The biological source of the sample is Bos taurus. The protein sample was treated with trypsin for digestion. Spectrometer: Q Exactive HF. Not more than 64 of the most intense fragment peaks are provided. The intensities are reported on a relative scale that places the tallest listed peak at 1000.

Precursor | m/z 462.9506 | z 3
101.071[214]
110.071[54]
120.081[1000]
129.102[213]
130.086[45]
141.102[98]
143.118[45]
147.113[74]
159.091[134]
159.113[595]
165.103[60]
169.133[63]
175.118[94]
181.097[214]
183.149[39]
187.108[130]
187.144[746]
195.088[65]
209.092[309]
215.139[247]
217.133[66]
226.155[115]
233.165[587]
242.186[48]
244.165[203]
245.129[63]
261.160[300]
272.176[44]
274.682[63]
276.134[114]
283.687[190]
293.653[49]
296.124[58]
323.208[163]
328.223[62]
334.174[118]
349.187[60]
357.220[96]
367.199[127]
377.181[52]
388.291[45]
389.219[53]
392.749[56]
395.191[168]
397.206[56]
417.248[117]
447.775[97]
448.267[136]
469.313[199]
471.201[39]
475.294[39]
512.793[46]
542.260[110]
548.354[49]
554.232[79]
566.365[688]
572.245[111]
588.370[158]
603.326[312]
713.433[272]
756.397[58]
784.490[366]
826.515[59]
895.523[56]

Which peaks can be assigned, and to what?
y1 at 147.11, y3 at 388.29, y5 at 588.37, y7 at 784.49, y7^2 at 392.75, b2 at 215.14, b3 at 328.22, b4 at 475.29, y1-H2O at 129.10, y1-NH3 at 130.09, y8-NH3 at 895.52, y8-H2O^2 at 447.78, y8-NH3^2 at 448.27, a2 at 187.14, int LFQ at 389.22, int PVAE at 397.21, imm(Q) at 101.07, imm(F) at 120.08

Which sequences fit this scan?
TLLFQPVAELKK, 0.99
Further peaks fit a co-eluting peptide: EPSVFIFPPKPK (3+, m/z 462.60): y2 at 244.17, y4 at 469.31, y5 at 566.37, y6 at 713.43, y7 at 826.52